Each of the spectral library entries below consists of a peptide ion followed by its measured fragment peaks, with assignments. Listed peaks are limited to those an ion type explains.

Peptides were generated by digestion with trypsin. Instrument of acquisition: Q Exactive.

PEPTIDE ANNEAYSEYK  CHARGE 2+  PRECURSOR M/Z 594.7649
1003.435(0.14) [y8],889.396(0.14) [y7]
760.353(0.60) [y6],689.318(0.55) [y5]
526.252(0.61) [y4],451.183(0.08) [EAYS internal]
439.220(0.21) [y3],421.208(0.26) [y3-H2O]
412.148(0.10) [b4-NH3],380.146(0.18) [YSE internal]
362.134(0.11) [YSE-H2O internal],322.139(0.05) [AYS internal]
315.129(0.18) [NEA internal],310.177(1.00) [y2]
304.130(0.09) [AYS-H2O internal],300.131(0.06) [b3]
292.166(0.10) [y2-H2O],283.106(0.16) [b3-NH3]
251.103(0.04) [YS internal],244.094(0.21) [NE internal]
235.108(0.10) [AY internal],233.092(0.08) [YS-H2O internal]
229.094(0.11) [NN internal],226.082(0.05) [NE-H2O internal]
217.082(0.14) [SE internal],216.098(0.12) [NE-CO internal]
207.114(0.09) [AY-CO internal],199.072(0.08) [SE-H2O internal]
186.088(0.51) [b2],169.061(0.33) [b2-NH3]
158.093(0.11) [a2],147.113(0.48) [y1]
136.076(0.70) [Imm-Y],130.086(0.26) [y1-NH3]
129.103(0.58) [y1-H2O],102.055(0.15) [Imm-E]
Estimated confidence: 0.99